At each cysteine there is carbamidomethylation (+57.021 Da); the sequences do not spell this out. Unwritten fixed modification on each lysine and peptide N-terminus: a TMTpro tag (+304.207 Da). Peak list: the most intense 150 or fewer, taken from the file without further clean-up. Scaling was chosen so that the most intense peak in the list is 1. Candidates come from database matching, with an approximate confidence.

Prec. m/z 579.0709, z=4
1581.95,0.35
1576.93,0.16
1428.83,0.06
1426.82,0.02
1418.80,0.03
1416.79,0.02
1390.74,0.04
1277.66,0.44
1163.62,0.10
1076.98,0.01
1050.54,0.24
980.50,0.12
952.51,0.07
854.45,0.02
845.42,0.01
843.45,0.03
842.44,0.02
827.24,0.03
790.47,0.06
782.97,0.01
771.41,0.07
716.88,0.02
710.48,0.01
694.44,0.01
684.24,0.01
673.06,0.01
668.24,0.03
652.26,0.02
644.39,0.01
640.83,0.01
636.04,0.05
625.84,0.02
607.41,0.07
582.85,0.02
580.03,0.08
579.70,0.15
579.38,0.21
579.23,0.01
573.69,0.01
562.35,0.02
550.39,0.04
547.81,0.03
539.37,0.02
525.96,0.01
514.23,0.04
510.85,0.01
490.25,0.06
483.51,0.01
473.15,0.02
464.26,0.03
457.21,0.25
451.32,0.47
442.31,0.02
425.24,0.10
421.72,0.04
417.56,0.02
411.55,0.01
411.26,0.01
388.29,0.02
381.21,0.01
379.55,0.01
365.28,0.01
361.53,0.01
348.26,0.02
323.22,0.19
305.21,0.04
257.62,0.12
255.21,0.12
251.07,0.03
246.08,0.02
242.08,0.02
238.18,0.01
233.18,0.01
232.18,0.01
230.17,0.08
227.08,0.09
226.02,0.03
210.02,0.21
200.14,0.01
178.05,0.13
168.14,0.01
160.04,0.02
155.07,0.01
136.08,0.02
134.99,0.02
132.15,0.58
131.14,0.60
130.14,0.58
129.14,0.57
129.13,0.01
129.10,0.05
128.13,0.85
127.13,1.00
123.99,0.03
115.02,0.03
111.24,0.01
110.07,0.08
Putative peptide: GSQGHAHALNLNDSGVK
Conf.: 0.99
Modifications: only the fixed ones | Formula: C86[13C]14H163N27[15N]4O31 | Share of listed intensity explained: 62% | Cleavages seen: 11 of 16 | Termini: one end was not made by the enzyme | Order taken from the database: G1-H5, N12-D13
Peak annotations: 127.13 (reporter); 128.13 (reporter); 131.14 (reporter); 132.15 (reporter); 130.14 (reporter); 129.14 (reporter); 451.32 (y1); 1277.66 (b10); 1050.54 (b8); 1163.62 (b9); 110.07 (imm. H); 607.41 (y3); 771.41 (b5); 490.25 (b7 2+); 305.21 (tag ion); 1390.74 (b11); 550.39 (y2); 421.72 (b6 2+); 464.26 (b11 3+); 842.44 (b6); 694.44 (y4); 129.13 (reporter)

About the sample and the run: Proteins were digested with trypsin. The instrument was Orbitrap Exploris 480. The peak lists were processed by MaxQuant, which moves fragments of known charge to their 1+ m/z.